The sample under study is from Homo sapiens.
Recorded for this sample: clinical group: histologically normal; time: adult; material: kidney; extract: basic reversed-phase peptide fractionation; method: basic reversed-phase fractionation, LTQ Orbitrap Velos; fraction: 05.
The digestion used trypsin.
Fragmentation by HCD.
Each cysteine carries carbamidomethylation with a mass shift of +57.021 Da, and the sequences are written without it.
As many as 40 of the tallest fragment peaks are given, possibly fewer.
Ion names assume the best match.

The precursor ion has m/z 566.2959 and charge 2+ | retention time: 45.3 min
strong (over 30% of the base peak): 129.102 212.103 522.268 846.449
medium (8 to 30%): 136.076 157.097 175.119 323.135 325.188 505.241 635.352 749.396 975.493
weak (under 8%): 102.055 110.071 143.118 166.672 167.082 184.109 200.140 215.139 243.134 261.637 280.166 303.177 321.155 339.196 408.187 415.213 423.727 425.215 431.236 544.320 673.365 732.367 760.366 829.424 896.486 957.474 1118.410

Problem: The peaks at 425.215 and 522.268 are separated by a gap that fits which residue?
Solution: Observed difference: 97.053. Matching residue: proline (P). Residue mass: 97.053.

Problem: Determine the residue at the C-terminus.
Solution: It is arginine (R).

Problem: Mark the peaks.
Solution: immonium E 102.055, a1+ 129.102, immonium Y 136.076, b1+ 157.097, y1+ 175.119, internal PN-CO 184.109, internal PN 212.103, y4++ 261.637, y2-NH3+ 321.155, internal PNL 325.188, y3-NH3+ 408.187, y7-NH3++ 415.213, y7++ 423.727, y3+ 425.215, y4-NH3+ 505.241, y4+ 522.268, y5+ 635.352, y6-NH3+ 732.367, y6+ 749.396, y7-NH3+ 829.424, y7+ 846.449, b8+ 957.474, y8+ 975.493

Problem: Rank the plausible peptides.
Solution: [+43.0058]-IEPNLPSYR
Est. probability: 0.99

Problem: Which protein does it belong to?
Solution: Dipeptidyl peptidase 4 (DPP4, P27487), residues 176 to 184.

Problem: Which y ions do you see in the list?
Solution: y1, y3, y4, y5, y6, y7 and y8.

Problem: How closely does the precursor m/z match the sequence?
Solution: Since the calculated m/z is 566.2933, the error works out to +4.6 ppm.